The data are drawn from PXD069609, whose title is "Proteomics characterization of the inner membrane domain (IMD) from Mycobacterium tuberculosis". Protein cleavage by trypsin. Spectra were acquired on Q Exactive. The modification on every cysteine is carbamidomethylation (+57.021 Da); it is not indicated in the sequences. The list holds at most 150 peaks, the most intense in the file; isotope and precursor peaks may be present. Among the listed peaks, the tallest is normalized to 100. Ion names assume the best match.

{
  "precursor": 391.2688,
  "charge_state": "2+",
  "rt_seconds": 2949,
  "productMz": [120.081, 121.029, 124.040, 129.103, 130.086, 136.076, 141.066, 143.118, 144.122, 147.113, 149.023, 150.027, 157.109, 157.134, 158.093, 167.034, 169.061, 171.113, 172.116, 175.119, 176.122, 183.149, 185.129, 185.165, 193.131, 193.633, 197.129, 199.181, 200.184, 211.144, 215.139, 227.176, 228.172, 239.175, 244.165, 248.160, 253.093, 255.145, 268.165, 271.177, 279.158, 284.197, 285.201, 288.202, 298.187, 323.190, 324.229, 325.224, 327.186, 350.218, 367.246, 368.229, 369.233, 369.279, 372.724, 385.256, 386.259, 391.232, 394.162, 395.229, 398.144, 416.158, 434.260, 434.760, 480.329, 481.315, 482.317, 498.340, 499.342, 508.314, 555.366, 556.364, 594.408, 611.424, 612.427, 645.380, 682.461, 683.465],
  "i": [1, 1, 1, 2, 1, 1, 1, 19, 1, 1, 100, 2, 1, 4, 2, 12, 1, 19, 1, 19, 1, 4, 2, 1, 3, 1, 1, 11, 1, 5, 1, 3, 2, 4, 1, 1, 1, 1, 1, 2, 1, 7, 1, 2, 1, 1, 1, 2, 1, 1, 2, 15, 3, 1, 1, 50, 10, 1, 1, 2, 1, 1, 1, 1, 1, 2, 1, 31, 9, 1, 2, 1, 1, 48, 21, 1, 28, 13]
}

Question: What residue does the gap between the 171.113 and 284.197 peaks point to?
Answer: It works out to 113.084, which fits leucine or isoleucine (L/I) (residue mass 113.084).

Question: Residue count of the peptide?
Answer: It contains 7 residues.

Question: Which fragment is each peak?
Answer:
a2+	143.118
a2+ 13C	144.122
y1-H2O+	157.109
int AI-CO	157.134
y1-NH3+	158.093
b2+	171.113
b2+ 13C	172.116
y1+	175.119
y1+ 13C	176.122
int IP-CO	183.149
int AI	185.129
int II-CO	199.181
int II-CO 13C	200.184
int IP	211.144
int II	227.176
y2-NH3+	271.177
b3+	284.197
b3+ 13C	285.201
y2+	288.202
int IIP	324.229
y3-H2O+	367.246
y3-NH3+	368.229
y3-NH3+ 13C	369.233
y3+	385.256
y3+ 13C	386.259
y4-H2O+	480.329
y4-NH3+	481.315
y4-NH3+ 13C	482.317
y4+	498.340
y4+ 13C	499.342
y5+	611.424
y5+ 13C	612.427
y6+	682.461
y6+ 13C	683.465

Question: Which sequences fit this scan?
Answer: VAIIPLR
Est. probability: 0.99
Could also be: n/a